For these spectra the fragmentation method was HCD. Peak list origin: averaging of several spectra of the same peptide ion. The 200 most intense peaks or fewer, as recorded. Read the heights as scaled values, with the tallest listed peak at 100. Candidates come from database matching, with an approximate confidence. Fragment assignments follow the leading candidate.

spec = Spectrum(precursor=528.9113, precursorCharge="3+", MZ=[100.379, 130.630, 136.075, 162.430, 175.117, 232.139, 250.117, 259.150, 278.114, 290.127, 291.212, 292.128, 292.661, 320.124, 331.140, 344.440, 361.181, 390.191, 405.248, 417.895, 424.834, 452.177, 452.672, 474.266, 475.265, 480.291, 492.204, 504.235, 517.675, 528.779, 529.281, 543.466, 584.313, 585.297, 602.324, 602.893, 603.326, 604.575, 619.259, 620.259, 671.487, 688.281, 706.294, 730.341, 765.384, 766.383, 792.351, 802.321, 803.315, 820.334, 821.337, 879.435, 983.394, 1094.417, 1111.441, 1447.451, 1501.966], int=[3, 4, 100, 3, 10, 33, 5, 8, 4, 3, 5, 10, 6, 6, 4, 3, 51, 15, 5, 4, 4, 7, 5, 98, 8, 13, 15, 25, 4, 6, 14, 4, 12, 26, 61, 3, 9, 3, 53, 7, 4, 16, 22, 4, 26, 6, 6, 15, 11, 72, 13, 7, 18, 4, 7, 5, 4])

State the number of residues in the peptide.
12 residues.

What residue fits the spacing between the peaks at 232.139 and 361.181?
Observed 129.042, residue mass 129.043, matched to glutamate (E).

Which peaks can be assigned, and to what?
175.117 y1 +R
232.139 y2 +G
361.181 y3 +E
474.266 y4 +I
602.324 y5 +Q
765.384 y6 +Y
879.435 y7 +N
259.150 b1 +(+144.10)-N
390.191 b2 +M
504.235 b3 +N
619.259 b4 +D
706.294 b5 +S
820.334 b6 +N
983.394 b7 +Y
1111.441 b8 +Q
584.313 y5-18
585.297 y5-17
292.661 y5-18^2
688.281 b5-18
802.321 b6-18
803.315 b6-17
1094.417 b8-17
250.117 internal-NY-28
278.114 internal-NY
292.128 internal-YQ
136.075 Y immonium
475.265 y4+i
603.326 y5+i
620.259 b4+i
766.383 y6+i
821.337 b6+i

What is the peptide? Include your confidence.
(+144.10)-NMNDSNYQIEGR (0.99)

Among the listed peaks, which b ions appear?
b1, b2, b3, b4, b5, b6, b7 and b8.